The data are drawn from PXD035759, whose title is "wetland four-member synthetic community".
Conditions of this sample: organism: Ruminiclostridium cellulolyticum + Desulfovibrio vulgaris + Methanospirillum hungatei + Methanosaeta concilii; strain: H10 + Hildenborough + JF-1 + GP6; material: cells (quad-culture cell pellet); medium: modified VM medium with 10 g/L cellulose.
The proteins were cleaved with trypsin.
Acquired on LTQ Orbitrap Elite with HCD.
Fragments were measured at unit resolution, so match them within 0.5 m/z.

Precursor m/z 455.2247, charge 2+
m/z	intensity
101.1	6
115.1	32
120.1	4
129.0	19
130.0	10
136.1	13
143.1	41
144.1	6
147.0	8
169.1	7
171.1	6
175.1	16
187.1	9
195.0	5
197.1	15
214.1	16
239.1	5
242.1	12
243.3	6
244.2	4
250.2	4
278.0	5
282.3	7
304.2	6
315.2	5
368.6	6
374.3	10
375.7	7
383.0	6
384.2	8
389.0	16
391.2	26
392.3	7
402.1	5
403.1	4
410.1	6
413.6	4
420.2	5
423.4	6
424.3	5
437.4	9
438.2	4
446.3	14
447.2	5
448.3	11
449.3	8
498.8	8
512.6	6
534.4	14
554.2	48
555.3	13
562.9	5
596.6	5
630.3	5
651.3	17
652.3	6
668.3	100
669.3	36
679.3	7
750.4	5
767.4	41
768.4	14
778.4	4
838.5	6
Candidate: AAVNYSER
Confidence in the match: very high, 99%
Other candidates: nothing close
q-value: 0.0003; Source protein: ATPase AAA-2 domain protein (Ccel_2116, B8I428); Species: Ruminiclostridium cellulolyticum; Measured neutral mass: 908.435 Da
Peak assignments: y1 (175.1), y2 (304.2), y3 (391.2), y4 (554.2), y5 (668.3), y6 (767.4), y6 2+ (384.2), y7 (838.5), b2 (143.1), b3 (242.1), y5-NH3 (651.3), y6-NH3 (750.4), a2 (115.1), a3 (214.1), p-H2O 2+ (446.3), immonium Y (136.1), y3 13C (392.3), y4 13C (555.3), y5-NH3 13C (652.3), y5 13C (669.3), y6 13C (768.4)